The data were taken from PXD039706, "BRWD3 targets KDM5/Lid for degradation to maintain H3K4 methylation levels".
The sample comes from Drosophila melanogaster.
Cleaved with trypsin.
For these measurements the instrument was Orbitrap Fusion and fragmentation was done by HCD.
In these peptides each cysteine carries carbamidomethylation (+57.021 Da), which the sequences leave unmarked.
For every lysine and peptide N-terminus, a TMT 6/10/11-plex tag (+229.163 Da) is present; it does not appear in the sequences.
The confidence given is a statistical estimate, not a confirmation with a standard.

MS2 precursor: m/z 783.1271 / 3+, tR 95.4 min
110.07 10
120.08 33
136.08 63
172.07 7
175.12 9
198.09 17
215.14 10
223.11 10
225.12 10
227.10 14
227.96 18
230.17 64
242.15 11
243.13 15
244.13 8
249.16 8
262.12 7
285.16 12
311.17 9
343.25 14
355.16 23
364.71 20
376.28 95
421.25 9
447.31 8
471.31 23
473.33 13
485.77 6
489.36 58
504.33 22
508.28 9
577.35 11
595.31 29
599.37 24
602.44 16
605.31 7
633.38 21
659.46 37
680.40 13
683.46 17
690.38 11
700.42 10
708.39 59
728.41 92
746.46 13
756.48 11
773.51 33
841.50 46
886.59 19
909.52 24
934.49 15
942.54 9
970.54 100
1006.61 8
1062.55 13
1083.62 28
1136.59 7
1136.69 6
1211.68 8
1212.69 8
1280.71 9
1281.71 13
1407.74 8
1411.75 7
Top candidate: IQQEIELQSYLNGLIK
How sure: confident, 99%
Other possibilities: -
Mass error: +1.3 ppm; Intensity explained: 62%; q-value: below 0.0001; Protein: E3 ubiquitin-protein ligase CHIP (STUB1, Q9XYW6); Protein positions: 143-158; Residues the ladder does not order: S9-Y10
Fragment ions:
136.08: Y immonium
172.07: internal-NG
215.14: internal-EI-CO
225.12: internal-EI-H2O
230.17: intact tag
242.15: internal-LQ
243.13: internal-EI
285.16: internal-LNG
343.25: b1
376.28: y1
471.31: b2
489.36: y2
599.37: b3
602.44: y3
659.46: y4
700.42: a4
728.41: b4
756.48: y5-NH3
773.51: y5
841.50: b5
886.59: y6
942.54: a6
970.54: b6
1083.62: b7
1136.69: y8
1211.68: b8
1212.69: b8 13C
1280.71: b9-H2O
1281.71: b9-H2O 13C